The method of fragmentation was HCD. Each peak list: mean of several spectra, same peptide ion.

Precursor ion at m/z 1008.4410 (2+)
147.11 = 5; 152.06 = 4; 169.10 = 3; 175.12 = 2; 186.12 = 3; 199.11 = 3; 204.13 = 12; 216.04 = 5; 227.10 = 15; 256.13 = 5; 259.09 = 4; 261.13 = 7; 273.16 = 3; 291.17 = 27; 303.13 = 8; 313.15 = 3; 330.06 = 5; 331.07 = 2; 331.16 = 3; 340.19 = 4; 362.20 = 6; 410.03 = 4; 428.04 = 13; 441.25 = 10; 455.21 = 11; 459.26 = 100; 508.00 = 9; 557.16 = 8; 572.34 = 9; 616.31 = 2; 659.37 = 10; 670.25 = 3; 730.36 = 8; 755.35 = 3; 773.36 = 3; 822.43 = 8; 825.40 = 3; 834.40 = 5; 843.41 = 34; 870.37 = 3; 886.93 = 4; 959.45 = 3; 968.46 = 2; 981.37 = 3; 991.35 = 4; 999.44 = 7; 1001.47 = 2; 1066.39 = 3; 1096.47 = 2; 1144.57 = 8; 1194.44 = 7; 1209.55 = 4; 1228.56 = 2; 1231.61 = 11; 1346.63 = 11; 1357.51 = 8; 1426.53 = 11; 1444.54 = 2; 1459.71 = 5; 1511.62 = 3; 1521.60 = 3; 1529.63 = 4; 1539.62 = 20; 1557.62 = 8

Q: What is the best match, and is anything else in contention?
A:
1. Y(ph)SPELDSHGQYSLPASGK: 98%

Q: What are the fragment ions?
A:
| m/z | ion |
|---|---|
| 147.11 | y(1) |
| 169.10 | internal PA |
| 186.12 | y(2)-H2O |
| 199.11 | internal PE-CO |
| 204.13 | y(2) |
| 216.04 | a(1) |
| 227.10 | internal PE |
| 256.13 | internal PAS |
| 273.16 | y(3)-H2O |
| 291.17 | y(3) |
| 313.15 | internal PASG |
| 331.07 | b(2) |
| 340.19 | internal PEL |
| 362.20 | y(4) |
| 441.25 | y(5)-H2O |
| 455.21 | internal PELD |
| 459.26 | y(5) |
| 557.16 | b(4) |
| 572.34 | y(6) |
| 616.31 | y(12)++ |
| 659.37 | y(7) |
| 670.25 | b(5) |
| 730.36 | y(14)++ |
| 822.43 | y(8) |
| 834.40 | y(16)-H2O++ |
| 843.41 | y(16)++ |
| 886.93 | y(17)++ |
| 959.45 | p-H3PO4++ |
| 991.35 | b(8)-H2O |
| 999.44 | p-H2O++ |
| 1066.39 | b(9) |
| 1144.57 | y(11) |
| 1194.44 | b(10) |
| 1231.61 | y(12) |
| 1346.63 | y(13) |
| 1357.51 | b(11) |
| 1426.53 | b(12)-H2O |
| 1444.54 | b(12) |
| 1459.71 | y(14) |
| 1529.63 | a(13) |
| 1539.62 | b(13)-H2O |
| 1557.62 | b(13) |